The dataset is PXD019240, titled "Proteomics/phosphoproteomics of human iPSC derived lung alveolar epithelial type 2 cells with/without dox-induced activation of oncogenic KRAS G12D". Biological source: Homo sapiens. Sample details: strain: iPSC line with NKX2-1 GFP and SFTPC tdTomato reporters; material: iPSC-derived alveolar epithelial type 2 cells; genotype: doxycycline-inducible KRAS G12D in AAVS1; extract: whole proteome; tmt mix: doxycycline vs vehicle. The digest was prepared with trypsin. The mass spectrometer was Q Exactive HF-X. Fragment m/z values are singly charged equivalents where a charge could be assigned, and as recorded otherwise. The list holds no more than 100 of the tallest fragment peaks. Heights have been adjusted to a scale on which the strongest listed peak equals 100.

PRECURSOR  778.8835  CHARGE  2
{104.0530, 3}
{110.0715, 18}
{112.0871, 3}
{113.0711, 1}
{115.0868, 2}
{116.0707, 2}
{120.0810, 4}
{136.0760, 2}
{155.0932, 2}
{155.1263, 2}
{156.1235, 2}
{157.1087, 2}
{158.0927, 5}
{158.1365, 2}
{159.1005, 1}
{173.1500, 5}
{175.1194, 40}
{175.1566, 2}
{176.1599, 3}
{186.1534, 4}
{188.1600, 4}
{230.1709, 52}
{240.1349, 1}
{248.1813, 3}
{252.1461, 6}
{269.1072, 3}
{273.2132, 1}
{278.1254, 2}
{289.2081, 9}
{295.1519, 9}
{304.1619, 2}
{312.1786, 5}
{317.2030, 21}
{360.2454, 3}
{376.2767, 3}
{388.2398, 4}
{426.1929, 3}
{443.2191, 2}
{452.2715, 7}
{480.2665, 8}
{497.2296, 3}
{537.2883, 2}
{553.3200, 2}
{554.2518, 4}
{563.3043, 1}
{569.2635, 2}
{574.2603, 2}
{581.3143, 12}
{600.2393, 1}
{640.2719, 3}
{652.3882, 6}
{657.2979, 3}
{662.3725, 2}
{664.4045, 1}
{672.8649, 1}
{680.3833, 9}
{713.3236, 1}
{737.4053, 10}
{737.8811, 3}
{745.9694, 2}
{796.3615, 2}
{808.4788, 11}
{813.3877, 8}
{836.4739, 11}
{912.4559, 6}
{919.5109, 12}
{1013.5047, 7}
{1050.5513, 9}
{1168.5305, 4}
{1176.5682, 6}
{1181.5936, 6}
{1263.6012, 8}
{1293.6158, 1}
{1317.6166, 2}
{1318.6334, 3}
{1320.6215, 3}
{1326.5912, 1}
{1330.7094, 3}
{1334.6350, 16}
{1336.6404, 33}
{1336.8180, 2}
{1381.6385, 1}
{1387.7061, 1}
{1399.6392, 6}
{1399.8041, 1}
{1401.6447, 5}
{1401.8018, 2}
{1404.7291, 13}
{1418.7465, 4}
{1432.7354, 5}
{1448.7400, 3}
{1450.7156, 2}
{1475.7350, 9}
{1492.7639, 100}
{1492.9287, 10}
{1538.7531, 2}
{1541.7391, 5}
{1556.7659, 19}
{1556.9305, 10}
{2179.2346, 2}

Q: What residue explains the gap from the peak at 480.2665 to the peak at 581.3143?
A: A gap of 101.0478 fits threonine (T), residue mass 101.0477.

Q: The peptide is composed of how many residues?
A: It has 11 residues.

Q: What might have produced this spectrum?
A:
* [TMT6plex]-SYTVGVM[Oxidation]MMHR [strong, 95%]

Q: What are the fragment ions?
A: intact tag 230.1709; y1 175.1194; b1 317.2030; precursor 1556.7659; imm. H 110.0715; b3 581.3143; b7-CH4SO 919.5109; a6 808.4788; b6 836.4739; b5 737.4053; a1 289.2081; b8-CH4SO 1050.5513; y2-NH3 295.1519; b4 680.3833; b2 480.2665; y7-CH4SO 813.3877; a2 452.2715; y9-CH4SO 1013.5047; y10-CH4SO 1176.5682; a4 652.3882; y8-CH4SO 912.4559; b9-CH4SO 1181.5936; y1-NH3 158.0927; y2 312.1786; y5-CH4SO 657.2979; imm. M 104.0530; y3-NH3 426.1929; imm. R-NH3 112.0871; y4 574.2603; y1-H2O 157.1087; a3 553.3200; y3 443.2191; b4-H2O 662.3725; imm. Y 136.0760; b3-H2O 563.3043

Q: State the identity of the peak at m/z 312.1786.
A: Ion y2 is the peak at m/z 312.1786: the last 2 residues (HR), charge 1+.